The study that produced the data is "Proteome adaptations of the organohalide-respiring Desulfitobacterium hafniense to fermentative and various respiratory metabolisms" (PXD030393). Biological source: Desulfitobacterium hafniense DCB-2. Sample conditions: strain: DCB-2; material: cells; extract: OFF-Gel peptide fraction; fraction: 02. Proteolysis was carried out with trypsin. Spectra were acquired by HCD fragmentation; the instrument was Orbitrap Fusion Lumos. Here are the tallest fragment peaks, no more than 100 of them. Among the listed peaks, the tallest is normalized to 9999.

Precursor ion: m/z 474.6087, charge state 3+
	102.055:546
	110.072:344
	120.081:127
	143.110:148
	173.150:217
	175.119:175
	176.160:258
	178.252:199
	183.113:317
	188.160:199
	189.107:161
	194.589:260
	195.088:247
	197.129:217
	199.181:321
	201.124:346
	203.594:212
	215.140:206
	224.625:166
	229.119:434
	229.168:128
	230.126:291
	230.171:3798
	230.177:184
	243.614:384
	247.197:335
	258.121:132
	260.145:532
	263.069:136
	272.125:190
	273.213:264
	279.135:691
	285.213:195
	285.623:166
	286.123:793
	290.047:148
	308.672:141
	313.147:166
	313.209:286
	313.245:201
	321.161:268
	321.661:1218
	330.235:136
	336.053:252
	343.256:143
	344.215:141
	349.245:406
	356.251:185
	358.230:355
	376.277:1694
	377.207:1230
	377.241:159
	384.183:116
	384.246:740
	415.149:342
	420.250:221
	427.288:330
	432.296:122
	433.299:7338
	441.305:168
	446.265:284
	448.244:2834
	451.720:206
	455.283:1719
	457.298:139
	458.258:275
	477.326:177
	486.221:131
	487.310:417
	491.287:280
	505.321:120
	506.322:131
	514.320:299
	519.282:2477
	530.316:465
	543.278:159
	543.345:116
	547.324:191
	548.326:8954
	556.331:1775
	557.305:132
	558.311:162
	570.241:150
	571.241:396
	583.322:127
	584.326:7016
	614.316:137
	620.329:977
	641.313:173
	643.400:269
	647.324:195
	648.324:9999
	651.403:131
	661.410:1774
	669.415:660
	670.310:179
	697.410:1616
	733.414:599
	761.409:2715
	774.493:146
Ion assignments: 376.277: y(1) | 433.299: y(2) | 548.326: y(3) | 661.410: y(4) | 774.493: y(5) | 377.207: b(1) | 448.244: b(2) | 519.282: b(3) | 648.324: b(4) | 761.409: b(5) | 530.316: y(3)-H2O | 643.400: y(4)-H2O | 384.246: b(2)-CH4SO | 455.283: b(3)-CH4SO | 584.326: b(4)-CH4SO | 697.410: b(5)-CH4SO | 420.250: a(2) | 491.287: a(3) | 620.329: a(4) | 733.414: a(5) | 201.124: internal LN[+0.9840]-CO | 229.119: internal LN[+0.9840] | 272.125: internal AAE | 102.055: immonium E | 230.171: intact tag
Shortlist: {"[+229.1629]-M[+15.9949]AAEILN[+0.9840]GK[+229.1629]": 0.99}
PTMs: a TMT 6/10/11-plex tag on the N-terminus, oxidation on M1, deamidation on N7 and a TMT 6/10/11-plex tag on K9
Molecular formula: C56[13C]8H110N12[15N]2O19S
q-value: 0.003
Protein match: ABC transporter substrate-binding protein (Dhaf_4553, B8FWQ6)
Taxon: Desulfitobacterium hafniense